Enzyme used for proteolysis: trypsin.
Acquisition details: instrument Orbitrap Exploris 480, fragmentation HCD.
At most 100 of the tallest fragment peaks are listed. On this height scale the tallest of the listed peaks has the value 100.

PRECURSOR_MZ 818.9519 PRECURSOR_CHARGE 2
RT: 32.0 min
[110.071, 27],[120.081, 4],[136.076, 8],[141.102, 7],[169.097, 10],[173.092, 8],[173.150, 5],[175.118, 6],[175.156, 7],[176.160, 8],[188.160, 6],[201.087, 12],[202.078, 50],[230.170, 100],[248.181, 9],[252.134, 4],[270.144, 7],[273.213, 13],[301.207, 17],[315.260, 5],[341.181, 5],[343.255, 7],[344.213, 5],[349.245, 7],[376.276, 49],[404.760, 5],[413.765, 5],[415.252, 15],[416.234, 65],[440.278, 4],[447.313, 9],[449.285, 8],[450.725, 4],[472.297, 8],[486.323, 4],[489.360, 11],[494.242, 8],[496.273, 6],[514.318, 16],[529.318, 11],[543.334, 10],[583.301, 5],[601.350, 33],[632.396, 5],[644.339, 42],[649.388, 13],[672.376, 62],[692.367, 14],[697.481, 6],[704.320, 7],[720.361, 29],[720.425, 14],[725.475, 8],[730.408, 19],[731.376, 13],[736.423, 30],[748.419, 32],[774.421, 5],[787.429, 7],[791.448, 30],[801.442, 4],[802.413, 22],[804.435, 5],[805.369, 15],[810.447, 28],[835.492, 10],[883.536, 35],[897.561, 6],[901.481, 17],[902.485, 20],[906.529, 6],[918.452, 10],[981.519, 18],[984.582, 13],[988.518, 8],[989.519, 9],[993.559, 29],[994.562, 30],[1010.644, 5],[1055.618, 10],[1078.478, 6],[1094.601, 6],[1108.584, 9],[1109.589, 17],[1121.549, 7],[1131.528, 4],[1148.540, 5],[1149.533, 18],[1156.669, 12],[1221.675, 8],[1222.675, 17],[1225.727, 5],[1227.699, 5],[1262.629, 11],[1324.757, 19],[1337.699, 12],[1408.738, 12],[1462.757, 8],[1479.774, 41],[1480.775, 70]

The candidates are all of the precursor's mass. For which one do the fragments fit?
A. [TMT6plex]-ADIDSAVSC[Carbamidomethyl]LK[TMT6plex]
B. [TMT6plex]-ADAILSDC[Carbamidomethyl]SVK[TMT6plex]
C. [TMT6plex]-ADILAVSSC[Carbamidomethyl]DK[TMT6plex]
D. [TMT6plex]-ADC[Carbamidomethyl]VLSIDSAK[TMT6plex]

Selected: A, [TMT6plex]-ADIDSAVSC[Carbamidomethyl]LK[TMT6plex]. Matched b and y fragment ions: 18 for A, 4 for B, 6 for C and 6 for D.

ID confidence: 0.99
Peak labels: 230.170 [whole tag] | 273.213 [a1] | 301.207 [b1] | 376.276 [y1] | 416.234 [b2] | 489.360 [y2] | 529.318 [b3] | 644.339 [b4] | 649.388 [y3] | 731.376 [b5] | 736.423 [y4] | 774.421 [a6] | 802.413 [b6] | 835.492 [y5] | 901.481 [b7] | 906.529 [y6] | 988.518 [b8] | 989.519 [b8 M+1] | 993.559 [y7] | 994.562 [y7 M+1] | 1108.584 [y8] | 1148.540 [b9] | 1221.675 [y9]